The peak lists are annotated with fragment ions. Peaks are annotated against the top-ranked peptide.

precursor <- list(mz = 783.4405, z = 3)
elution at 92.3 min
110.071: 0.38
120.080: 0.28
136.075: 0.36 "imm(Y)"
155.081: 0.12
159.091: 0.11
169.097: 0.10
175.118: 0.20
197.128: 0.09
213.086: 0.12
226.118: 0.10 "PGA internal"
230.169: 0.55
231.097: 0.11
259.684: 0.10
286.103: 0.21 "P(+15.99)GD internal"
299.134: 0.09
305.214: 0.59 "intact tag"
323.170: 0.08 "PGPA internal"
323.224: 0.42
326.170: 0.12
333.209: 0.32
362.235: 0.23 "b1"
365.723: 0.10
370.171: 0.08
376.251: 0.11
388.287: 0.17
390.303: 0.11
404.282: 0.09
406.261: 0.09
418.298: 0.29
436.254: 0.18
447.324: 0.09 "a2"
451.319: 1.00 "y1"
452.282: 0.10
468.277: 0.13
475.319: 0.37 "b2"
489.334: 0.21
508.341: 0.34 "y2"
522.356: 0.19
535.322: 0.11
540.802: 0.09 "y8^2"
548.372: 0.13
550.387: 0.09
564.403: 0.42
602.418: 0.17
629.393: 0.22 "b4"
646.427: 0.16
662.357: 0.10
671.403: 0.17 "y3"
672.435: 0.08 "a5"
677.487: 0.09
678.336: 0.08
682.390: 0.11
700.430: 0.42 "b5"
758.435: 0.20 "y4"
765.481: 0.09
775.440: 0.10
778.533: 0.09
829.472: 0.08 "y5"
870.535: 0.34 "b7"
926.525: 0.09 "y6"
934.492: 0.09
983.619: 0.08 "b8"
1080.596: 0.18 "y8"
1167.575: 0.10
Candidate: (+304.21)-GLPGAIGLP(+15.99)GDPGPASYGK(+304.21)
How sure: 0.70
Other possibilities: something unlisted (0.30)

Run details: organism=Mus musculus. The sample: material: chondrocytes; extract: total protein (unenriched); fraction: 11. Protein cleavage by trypsin. MS/MS acquired on Orbitrap Fusion Lumos.